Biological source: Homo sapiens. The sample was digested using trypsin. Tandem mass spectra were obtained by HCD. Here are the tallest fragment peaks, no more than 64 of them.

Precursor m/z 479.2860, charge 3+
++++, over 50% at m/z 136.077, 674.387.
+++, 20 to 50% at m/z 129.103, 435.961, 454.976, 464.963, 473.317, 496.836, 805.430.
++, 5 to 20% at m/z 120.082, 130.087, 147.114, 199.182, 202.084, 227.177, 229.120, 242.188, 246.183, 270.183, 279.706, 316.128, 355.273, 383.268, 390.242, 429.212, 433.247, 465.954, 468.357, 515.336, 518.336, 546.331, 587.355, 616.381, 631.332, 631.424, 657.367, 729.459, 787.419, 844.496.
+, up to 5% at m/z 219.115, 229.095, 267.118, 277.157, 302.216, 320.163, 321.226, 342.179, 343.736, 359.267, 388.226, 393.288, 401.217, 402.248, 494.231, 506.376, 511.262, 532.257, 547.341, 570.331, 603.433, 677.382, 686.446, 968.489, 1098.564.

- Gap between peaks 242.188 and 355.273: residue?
  The step is 113.085; leucine or isoleucine (L/I) has residue mass 113.084 and matches it.

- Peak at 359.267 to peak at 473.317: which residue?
  Gap 114.050: asparagine (N), residue mass 114.043.

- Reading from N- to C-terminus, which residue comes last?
  The residue is lysine (K).

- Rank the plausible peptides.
  1) LKILYMSNNLVK | very strong, 99%

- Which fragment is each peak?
  y6 (674.387), immonium Y (136.077), y1-H2O (129.103), y7 (805.430), y4 (473.317), KILY internal (518.336), y1 (147.114), y2 (246.183), b5 (631.424), y5 (587.355), b3 (355.273), SNN internal (316.128), y6-NH3 (657.367), SNNL internal (429.212), SN internal (202.084), b2 (242.188), IL-CO internal (199.182), b4 (468.357), ILY internal (390.242), IL internal (227.177), y1-NH3 (130.087), y7-H2O (787.419), LY internal (277.157), NN internal (229.095), y8 (968.489), y3 (359.267), NNL internal (342.179), y5-NH3 (570.331)

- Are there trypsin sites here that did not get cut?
  Missed cleavage count: 1; located after K2.